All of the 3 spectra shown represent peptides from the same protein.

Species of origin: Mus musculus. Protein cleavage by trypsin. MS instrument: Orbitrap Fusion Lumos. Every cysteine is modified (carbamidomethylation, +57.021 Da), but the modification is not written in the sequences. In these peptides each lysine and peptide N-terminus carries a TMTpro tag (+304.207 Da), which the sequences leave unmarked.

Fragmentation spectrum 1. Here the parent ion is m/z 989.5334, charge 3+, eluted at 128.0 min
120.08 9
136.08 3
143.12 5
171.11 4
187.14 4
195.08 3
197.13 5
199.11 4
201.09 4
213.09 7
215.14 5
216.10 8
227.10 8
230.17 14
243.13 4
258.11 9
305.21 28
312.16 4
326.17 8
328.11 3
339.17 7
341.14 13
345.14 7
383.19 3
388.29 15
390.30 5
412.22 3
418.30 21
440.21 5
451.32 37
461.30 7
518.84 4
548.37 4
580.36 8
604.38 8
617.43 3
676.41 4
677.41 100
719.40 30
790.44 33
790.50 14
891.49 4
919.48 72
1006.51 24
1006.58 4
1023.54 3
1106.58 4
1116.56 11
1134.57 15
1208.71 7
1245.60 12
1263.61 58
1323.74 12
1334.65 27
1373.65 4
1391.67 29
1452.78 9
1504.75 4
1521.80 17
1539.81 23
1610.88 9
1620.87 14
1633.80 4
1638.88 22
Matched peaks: 451.32 is y(1) +K, 580.36 is y(2) +E, 677.41 is y(3) +P, 790.50 is y(4) +I, 1006.58 is y(6) +SE, 418.30 is b(1) +L, 604.38 is b(2) +W, 719.40 is b(3) +D, 790.44 is b(4) +A, 919.48 is b(5) +E, 1006.51 is b(6) +S, 1134.57 is b(7) +Q, 1263.61 is b(8) +E, 1334.65 is b(9) +A, 1391.67 is b(10) +G, 1504.75 is b(11) +L, 1633.80 is b(12) +E, 1116.56 is b(7)-H2O, 1245.60 is b(8)-H2O, 1373.65 is b(10)-H2O, 390.30 is a(1), 891.49 is a(5), 1106.58 is a(7), 143.12 is internal GL-CO, 171.11 is internal GL, 187.14 is internal TL-CO, 197.13 is internal TL-H2O, 199.11 is internal PE-CO, 201.09 is internal AE, 215.14 is internal TL, 216.10 is internal SQ, 227.10 is internal PE, 243.13 is internal LE, 258.11 is internal QE, 345.14 is internal ESQ, 305.21 is cleaved tag
Best hit: LWDAESQEAGLETLLSEIPEK - 0.99

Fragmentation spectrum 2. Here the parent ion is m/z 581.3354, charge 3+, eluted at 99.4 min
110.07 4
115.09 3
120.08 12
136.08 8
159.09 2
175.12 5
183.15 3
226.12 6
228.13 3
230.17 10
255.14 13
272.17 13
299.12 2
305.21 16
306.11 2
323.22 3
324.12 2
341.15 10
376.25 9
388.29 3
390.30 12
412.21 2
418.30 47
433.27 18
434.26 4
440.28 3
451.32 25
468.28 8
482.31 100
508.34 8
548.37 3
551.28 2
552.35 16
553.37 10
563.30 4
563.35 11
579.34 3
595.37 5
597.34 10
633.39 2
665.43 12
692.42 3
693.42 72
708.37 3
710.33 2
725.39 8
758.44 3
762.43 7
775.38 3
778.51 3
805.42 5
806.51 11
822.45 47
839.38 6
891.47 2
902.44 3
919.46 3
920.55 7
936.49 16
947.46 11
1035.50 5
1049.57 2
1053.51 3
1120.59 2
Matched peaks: 175.12 is y(1) +R, 272.17 is y(2) +P, 482.31 is y(4) +PI, 597.34 is y(5) +D, 725.39 is y(6) +Q, 822.45 is y(7) +P, 936.49 is y(8) +N, 1049.57 is y(9) +I, 376.25 is b(1) +A, 433.27 is b(2) +G, 693.42 is b(4) +FL, 806.51 is b(5) +I, 920.55 is b(6) +N, 255.14 is y(2)-NH3, 708.37 is y(6)-NH3, 805.42 is y(7)-NH3, 919.46 is y(8)-NH3, 552.35 is a(3), 665.43 is a(4), 778.51 is a(5), 226.12 is internal PQ, 228.13 is internal IN, 341.15 is internal PQD, 551.28 is internal PQDPI, 120.08 is Imm-F, 305.21 is cleaved tag
Best hit: AGFLINPQDPIPR - 0.99

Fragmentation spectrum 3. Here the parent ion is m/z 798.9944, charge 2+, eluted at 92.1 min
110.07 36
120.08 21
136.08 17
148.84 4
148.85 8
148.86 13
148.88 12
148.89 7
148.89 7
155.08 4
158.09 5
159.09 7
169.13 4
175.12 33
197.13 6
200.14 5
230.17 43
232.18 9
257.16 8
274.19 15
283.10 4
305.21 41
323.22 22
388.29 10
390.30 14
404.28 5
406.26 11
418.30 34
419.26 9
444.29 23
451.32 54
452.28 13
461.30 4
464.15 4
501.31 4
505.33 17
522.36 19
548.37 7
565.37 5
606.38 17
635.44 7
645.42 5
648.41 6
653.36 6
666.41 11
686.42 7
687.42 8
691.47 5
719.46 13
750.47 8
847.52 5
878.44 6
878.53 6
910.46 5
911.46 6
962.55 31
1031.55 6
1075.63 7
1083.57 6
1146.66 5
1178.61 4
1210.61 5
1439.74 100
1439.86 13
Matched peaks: 451.32 is y(1) +K, 522.36 is y(2) +A, 635.44 is y(3) +I, 750.47 is y(4) +D, 878.53 is y(5) +Q, 418.30 is b(1) +L, 505.33 is b(2) +S, 606.38 is b(3) +T, 719.46 is b(4) +L, 847.52 is b(5) +Q, 962.55 is b(6) +D, 1075.63 is b(7) +I, 1146.66 is b(8) +A, 390.30 is a(1), 691.47 is a(4), 305.21 is cleaved tag
Best hit: LSTLQDIAK - 0.99
Another precursor seems to contribute: NFSGAELEGLVR, charge 2, m/z 798.44; its peaks: 175.12 is y(1), 274.19 is y(2), 444.29 is y(4), 653.36 is b(3), 686.42 is y(6), 910.46 is b(6)

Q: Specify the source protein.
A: Nesprin-3 (Syne3, Q4FZC9).

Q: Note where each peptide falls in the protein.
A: LSTLQDIAK (259-267), LWDAESQEAGLETLLSEIPEK (679-699), AGFLINPQDPIPR (775-787).

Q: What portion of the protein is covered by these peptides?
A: covered=43; length=975 residues; coverage=4%